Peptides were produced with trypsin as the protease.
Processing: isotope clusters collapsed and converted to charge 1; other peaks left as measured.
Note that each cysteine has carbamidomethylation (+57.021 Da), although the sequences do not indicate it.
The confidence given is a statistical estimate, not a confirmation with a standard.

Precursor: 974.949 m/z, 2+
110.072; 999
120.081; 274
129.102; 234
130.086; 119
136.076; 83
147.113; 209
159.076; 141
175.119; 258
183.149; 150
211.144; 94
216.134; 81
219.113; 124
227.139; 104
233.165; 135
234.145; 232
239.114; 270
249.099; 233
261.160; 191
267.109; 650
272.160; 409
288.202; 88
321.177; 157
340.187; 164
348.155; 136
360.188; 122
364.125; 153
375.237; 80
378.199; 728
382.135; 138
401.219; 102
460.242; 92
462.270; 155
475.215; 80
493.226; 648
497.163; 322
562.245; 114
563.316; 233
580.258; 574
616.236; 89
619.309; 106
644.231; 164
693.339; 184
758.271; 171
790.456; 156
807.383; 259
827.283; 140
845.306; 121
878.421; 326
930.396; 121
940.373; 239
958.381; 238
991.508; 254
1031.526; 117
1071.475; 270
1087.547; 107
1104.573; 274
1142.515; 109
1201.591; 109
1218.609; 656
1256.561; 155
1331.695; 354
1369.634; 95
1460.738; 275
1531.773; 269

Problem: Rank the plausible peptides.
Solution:
#1 HEDDFNSLLANLSN[Deamidated]GSSK	confident

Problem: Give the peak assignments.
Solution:
147.113: y1 +K
234.145: y2 +S
321.177: y3 +S
378.199: y4 +G
493.226: y5 +N[Deamidated]
580.258: y6 +S
693.339: y7 +L
807.383: y8 +N
878.421: y9 +A
991.508: y10 +L
267.109: b2 +HE
382.135: b3 +D
497.163: b4 +D
644.231: b5 +F
758.271: b6 +N
845.306: b7 +S
958.381: b8 +L
1071.475: b9 +L
1142.515: b10 +A
1256.561: b11 +N
1369.634: b12 +L
129.102: y1-H2O
130.086: y1-NH3
216.134: y2-H2O
360.188: y4-H2O
475.215: y5-H2O
562.245: y6-H2O
249.099: b2-H2O
364.125: b3-H2O
940.373: b8-H2O
239.114: a2
616.236: a5
930.396: a8
110.072: Imm-H
120.081: Imm-F

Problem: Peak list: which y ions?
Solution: y1, y2, y3, y4, y5, y6, y7, y8, y9 and y10.

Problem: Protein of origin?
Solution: SFRICE_003571 (SFRICE_003571, A0A2H1WMI1, Spodoptera frugiperda), residues 80 to 97; the same sequence is also encoded elsewhere (other genes: 1).